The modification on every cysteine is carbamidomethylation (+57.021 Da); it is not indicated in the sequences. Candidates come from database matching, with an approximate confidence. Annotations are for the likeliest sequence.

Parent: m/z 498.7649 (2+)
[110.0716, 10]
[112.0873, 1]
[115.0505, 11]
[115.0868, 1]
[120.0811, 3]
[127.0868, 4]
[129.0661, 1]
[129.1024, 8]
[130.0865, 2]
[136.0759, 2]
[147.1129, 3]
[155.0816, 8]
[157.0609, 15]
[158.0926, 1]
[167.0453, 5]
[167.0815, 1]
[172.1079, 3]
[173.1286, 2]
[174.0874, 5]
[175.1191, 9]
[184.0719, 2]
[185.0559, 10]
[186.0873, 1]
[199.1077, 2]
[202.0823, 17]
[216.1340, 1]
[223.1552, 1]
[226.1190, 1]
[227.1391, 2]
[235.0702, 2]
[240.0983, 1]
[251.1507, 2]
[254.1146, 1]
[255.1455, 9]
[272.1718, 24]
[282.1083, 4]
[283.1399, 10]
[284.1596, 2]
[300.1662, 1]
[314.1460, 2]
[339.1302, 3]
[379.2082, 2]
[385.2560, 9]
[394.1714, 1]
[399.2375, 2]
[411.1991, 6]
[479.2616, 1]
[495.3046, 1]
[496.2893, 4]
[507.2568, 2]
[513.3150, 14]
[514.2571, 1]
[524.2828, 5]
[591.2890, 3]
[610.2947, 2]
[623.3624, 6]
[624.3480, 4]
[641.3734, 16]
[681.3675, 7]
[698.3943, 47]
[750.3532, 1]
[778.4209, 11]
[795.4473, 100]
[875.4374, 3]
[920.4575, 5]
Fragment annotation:
- 175.1191: y1 +R
- 272.1718: y2 +P
- 385.2560: y3 +L
- 513.3150: y4 +Q
- 641.3734: y5 +Q
- 698.3943: y6 +G
- 795.4473: y7 +P
- 202.0823: b2 +SN
- 158.0926: y1-NH3
- 255.1455: y2-NH3
- 495.3046: y4-H2O
- 496.2893: y4-NH3
- 624.3480: y5-NH3
- 681.3675: y6-NH3
- 778.4209: y7-NH3
- 184.0719: b2-H2O
- 185.0559: b2-NH3
- 282.1083: b3-NH3
- 339.1302: b4-NH3
- 174.0874: a2
- 127.0868: internal-PG-CO
- 155.0816: internal-PG
- 186.0873: internal-GQ
- 283.1399: internal-PGQ
- 314.1460: internal-GQQ
- 411.1991: internal-PGQQ
- 524.2828: internal-PGQQL
- 112.0873: Imm-R-NH3
Suggested sequence: SNPGQQLPR
Confidence: firm, 99%
Elemental formula: C41H69N15O14
Monoisotopic mass: 995.5148 Da
Share of listed intensity explained: 74%
Bonds covered: 7 of 8
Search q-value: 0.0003
Protein match: SFRICE_003987 (SFRICE_003987, A0A2H1VUL3)
Taxon: Spodoptera frugiperda
Neutral mass: 995.515 Da
Residues whose order the peaks leave open: S1-N2

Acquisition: Species in the dataset: Spodoptera frugiperda and Trichoplusia ni. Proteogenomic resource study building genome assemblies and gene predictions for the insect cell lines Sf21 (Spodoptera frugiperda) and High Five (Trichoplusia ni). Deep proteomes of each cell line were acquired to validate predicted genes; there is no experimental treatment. Sample details: strain: Sf21; material: cells; extract: tryptic peptides, high pH reversed-phase prefractionated; method: MaxQuant Andromeda peak list, HCD FTMS. The digestion used trypsin. Charge deconvolution was applied to those fragments whose charge was readable.